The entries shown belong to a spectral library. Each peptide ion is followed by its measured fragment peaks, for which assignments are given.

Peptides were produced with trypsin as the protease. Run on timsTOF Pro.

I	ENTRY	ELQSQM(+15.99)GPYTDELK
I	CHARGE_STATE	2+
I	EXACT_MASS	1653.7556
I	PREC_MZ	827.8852
Ion m/z, Height, assignment
353.180, 246, b3-H2O
458.228, 132, b4
567.276, 111, 
586.283, 109, b5
605.313, 312, y5
616.255, 133, 
617.266, 121, 
642.794, 165, y11++
658.298, 113, 
666.311, 171, 
689.300, 104, 
715.291, 123, 
733.320, 135, b6
755.315, 109, 
764.339, 185, 
768.364, 141, 
790.328, 105, b7
808.323, 131, 
864.421, 321, 
873.368, 103, 
922.450, 1000, y8
1005.487, 242, y9-CH4SO
1069.487, 557, y9
1196.543, 201, 
1197.541, 286, y10
1284.590, 121, y11
1285.577, 339, 
1394.618, 529, y12-H2O
1412.635, 496, y12
1427.600, 564, 
1551.686, 187, 
1572.748, 268, 
1620.706, 180, 
1635.715, 354, 
1636.764, 174, 
1640.671, 105, 
1654.758, 937, parent
1655.685, 888, 
1656.608, 122, 
2483.238, 203, 
$$$$
Est. probability: 0.99